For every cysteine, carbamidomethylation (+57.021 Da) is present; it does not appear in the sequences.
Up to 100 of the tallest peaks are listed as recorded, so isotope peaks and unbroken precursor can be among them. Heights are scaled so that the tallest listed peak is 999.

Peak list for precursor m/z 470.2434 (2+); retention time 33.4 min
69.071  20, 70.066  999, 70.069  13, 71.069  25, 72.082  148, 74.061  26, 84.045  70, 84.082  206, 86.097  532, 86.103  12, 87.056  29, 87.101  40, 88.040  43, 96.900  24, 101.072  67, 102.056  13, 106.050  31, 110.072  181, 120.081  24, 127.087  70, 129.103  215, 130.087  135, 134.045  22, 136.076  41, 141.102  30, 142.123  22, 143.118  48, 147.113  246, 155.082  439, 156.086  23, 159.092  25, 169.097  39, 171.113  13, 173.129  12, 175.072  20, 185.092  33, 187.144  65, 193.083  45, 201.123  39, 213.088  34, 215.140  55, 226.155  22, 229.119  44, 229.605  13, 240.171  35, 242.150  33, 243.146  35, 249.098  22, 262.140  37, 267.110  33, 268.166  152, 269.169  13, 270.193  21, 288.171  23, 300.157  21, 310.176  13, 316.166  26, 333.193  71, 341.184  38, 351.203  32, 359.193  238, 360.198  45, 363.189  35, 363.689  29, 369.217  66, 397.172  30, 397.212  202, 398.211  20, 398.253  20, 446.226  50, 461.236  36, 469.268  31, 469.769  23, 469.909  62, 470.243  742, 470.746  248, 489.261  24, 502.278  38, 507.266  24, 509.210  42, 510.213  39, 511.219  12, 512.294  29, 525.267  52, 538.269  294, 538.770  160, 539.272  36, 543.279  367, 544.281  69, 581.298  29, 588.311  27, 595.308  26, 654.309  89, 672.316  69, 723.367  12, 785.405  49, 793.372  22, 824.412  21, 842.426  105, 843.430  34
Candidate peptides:
1. PGIEPSPDK, 99%
Modified residues: none | Chemical formula: C41H66N10O15 | Mass error: +1.4 ppm | Explained intensity: 72% | Backbone bonds with an ion: 8 of 8 | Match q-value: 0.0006 | Peptide ends: one end was not made by the enzyme | Residues whose order the peaks leave open: none
Fragment assignments:
| m/z | ion |
|---|---|
| 147.113 | y1 |
| 262.140 | y2 |
| 359.193 | y3 |
| 446.226 | y4 |
| 543.279 | y5 |
| 672.316 | y6 |
| 785.405 | y7 |
| 842.426 | y8 |
| 155.082 | b2 |
| 268.166 | b3 |
| 397.212 | b4 |
| 581.298 | b6 |
| 793.372 | b8 |
| 129.103 | y1-H2O |
| 130.087 | y1-NH3 |
| 341.184 | y3-H2O |
| 525.267 | y5-H2O |
| 654.309 | y6-H2O |
| 824.412 | y8-H2O |
| 127.087 | a2 |
| 240.171 | a3 |
| 369.217 | a4 |
| 461.236 | precursor-H2O++ |
| 470.243 | precursor++ |
| 143.118 | int(GI-CO) |
| 171.113 | int(GI) |
| 185.092 | int(PS) |
| 213.088 | int(PD) |
| 300.157 | int(GIE) |
| 397.172 | int(PSPD) |
| 70.066 | imm P |
| 84.045 | imm E-H2O |
| 84.082 | imm K-NH3 |
| 86.097 | imm L/I |
| 88.040 | imm D |
| 102.056 | imm E |
| 71.069 | imm P iso1 |
| 87.101 | imm L/I iso1 |
| 156.086 | b2 iso1 |
| 269.169 | b3 iso1 |
| 360.198 | y3 iso1 |
| 470.746 | precursor++ iso1 |
| 544.281 | y5 iso1 |
| 843.430 | y8 iso1 |

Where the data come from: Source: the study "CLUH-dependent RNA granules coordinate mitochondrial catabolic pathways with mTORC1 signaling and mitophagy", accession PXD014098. The sample derives from Mus musculus. The sample: material: primary hepatocytes; genotype: liver-specific Cluh knockout. The enzyme used for digestion was trypsin. Acquired on Q Exactive with HCD.